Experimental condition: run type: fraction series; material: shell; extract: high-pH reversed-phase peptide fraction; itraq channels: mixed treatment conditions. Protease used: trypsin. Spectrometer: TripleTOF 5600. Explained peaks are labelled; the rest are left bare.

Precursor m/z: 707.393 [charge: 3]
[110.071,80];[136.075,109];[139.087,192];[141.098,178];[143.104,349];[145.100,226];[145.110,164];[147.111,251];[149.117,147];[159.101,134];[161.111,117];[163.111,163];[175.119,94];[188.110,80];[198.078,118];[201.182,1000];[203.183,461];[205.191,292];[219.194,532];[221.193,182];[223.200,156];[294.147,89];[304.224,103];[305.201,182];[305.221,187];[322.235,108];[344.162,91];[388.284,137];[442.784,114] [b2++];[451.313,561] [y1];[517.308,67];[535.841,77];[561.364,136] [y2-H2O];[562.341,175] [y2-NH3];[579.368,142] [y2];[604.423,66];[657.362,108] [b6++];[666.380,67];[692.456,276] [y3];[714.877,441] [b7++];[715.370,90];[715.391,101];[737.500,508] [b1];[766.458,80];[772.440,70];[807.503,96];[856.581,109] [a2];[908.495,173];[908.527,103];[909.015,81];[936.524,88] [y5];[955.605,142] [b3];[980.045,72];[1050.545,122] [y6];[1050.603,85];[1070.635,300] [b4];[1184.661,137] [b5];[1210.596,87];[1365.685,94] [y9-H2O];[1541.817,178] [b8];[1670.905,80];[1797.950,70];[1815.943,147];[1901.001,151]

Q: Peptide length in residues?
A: Length: 10 residues.

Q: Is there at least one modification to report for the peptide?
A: Reportable modification: yes; an iTRAQ 8-plex tag on the N-terminus, an iTRAQ 8-plex tag on K1 and an iTRAQ 8-plex tag on K10.

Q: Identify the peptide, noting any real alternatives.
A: (+304.21)-K(+304.21)FADNEDLQK(+304.21) (confident, 99%)